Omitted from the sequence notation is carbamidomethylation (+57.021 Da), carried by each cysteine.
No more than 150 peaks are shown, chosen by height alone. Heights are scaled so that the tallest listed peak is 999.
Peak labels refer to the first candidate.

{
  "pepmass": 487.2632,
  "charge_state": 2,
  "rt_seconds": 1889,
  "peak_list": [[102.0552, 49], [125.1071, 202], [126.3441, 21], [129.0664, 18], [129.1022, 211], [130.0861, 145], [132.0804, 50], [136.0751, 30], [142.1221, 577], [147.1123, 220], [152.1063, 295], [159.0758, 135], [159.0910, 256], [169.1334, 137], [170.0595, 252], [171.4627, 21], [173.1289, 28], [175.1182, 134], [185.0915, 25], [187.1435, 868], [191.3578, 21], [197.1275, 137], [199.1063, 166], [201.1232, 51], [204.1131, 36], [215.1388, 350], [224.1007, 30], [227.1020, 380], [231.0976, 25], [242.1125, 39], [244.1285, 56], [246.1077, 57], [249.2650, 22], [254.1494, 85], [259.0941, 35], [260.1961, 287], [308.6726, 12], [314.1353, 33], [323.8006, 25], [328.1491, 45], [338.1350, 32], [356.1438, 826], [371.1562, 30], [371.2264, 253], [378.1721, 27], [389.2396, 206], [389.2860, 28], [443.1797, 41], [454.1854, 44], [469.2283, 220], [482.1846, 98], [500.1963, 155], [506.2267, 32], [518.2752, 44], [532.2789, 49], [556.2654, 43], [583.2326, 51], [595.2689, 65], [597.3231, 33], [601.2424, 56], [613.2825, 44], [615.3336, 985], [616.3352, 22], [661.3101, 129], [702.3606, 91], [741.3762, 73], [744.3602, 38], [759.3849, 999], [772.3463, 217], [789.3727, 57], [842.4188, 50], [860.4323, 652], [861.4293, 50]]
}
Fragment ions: 147.11: y1, 260.20: y2, 389.24: y3, 518.28: y4, 615.33: y5, 702.36: y6, 759.38: y7, 860.43: y8, 215.14: b2, 129.10: y1-H2O, 130.09: y1-NH3, 371.23: y3-H2O, 597.32: y5-H2O, 741.38: y7-H2O, 842.42: y8-H2O, 197.13: b2-H2O, 254.15: b3-H2O, 187.14: a2, 159.08: int TG, 185.09: int SP, 199.11: int PE-CO, 224.10: int GSP-H2O, 227.10: int PE, 231.10: int EE-CO, 242.11: int GSP, 246.11: int TGS, 259.09: int EE, 314.14: int SPE, 338.14: int PEE-H2O, 356.14: int PEE, 371.16: int GSPE, 469.23: int PEEL, 102.06: Imm-E, 616.34: y5 isotope, 861.43: y8 isotope
Likeliest peptide: LTGSPEELK - 99%
Modifications: none | Chemical formula: C42H72N10O16 | Calculated monoisotopic mass: 972.5128 Da | Mass error: -1.0 ppm | Intensity explained: 69% | Bond coverage: 8 of 8 | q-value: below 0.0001 | From protein: SSD domain-containing protein (HMPREF9195_00401, A0AA87NNA2) | Location: 131-139 | Precursor neutral mass: 972.512 Da | Residues the ladder does not order: none

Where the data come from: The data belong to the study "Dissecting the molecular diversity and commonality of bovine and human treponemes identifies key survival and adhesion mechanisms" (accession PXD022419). Experimental condition: material: cell pellet. Digestion of the proteins employed trypsin. Instrument for these spectra: Q Exactive.